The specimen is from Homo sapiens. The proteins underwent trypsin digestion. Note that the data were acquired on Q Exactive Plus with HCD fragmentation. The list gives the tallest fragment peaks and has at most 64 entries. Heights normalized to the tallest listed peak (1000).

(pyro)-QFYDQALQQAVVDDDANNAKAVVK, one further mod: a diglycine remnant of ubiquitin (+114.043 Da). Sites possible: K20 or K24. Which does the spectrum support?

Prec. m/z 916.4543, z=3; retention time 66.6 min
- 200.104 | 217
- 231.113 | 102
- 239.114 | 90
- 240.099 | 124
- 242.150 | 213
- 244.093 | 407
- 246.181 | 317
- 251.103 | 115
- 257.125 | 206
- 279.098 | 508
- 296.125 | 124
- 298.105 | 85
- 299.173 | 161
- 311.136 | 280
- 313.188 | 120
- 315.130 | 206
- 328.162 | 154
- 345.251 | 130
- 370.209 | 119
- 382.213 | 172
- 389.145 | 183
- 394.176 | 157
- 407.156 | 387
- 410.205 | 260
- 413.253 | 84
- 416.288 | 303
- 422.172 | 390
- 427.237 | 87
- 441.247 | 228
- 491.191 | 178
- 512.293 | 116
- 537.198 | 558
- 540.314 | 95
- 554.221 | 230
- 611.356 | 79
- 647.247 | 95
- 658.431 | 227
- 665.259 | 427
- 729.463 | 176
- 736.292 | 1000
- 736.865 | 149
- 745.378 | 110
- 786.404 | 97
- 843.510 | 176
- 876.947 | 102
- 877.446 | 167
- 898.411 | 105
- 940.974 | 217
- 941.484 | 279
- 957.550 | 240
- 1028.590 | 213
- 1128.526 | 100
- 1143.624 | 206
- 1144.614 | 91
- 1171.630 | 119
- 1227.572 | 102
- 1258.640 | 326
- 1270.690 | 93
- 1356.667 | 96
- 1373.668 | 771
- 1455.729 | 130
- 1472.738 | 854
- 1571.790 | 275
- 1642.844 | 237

So it is K20: (pyro)-QFYDQALQQAVVDDDANNAK(gg)AVVK. Supporting ion data: y2 at 246.181, y3 at 345.251 and y4 at 416.288. Fit: K20, not K24.

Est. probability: 0.99
Fragment annotation: b6 (736.292), y13 (1472.738), y12 (1373.668), b4 (537.198), internal-YD (279.098), b5 (665.259), internal-DQ (244.093), b3 (422.172), internal-YDQ (407.156), y11 (1258.640), y2 (246.181), y4 (416.288), y14 (1571.790), y8 (957.550), y15 (1642.844), internal-QALQ (441.247), y5 (658.431), y17-H2O++ (940.974), internal-QA (200.104), internal-LQ (242.150), y9 (1028.590), internal-QQ (257.125), internal-DQA (315.130), y10 (1143.624), y7 (843.510), y6 (729.463), y16-NH3++ (877.446), internal-QAV (299.173), a3 (394.176), internal-QQA (328.162), y13++ (736.865), y3 (345.251), internal-QAL (313.188), internal-LQQ (370.209), internal-YD-CO (251.103), a2 (231.113), y16-H2O++ (876.947), y14++ (786.404), b12-H2O (1356.667), b5-H2O (647.247), internal-K(gg)AV (413.253)